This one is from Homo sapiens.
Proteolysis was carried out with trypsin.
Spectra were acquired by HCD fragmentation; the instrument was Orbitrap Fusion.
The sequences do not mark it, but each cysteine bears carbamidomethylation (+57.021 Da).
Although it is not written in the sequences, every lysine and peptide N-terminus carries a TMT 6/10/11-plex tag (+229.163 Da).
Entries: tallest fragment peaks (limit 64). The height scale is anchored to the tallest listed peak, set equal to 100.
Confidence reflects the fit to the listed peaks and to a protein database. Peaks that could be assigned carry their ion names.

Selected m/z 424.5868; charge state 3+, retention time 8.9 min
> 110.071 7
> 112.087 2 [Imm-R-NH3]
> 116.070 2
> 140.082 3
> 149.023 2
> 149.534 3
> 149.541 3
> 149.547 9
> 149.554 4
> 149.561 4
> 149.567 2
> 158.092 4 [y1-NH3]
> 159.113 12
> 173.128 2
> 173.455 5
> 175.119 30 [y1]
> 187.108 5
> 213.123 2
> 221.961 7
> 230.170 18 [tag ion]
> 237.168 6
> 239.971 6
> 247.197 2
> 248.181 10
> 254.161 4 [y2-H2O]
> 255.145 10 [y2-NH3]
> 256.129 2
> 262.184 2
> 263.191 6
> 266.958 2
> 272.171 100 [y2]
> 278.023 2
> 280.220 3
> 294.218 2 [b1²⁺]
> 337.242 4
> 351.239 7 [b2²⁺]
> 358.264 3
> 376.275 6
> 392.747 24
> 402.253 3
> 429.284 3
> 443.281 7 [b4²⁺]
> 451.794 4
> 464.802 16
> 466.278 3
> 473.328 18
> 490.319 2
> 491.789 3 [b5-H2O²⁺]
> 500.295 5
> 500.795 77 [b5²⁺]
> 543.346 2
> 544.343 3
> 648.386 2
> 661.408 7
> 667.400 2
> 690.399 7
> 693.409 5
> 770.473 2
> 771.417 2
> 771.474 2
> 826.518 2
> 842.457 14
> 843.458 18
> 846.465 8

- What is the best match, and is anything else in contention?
  * KNPSDPR 0.95

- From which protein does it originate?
  Delta(14)-sterol reductase TM7SF2 (TM7SF2, O76062), residues 316 to 322.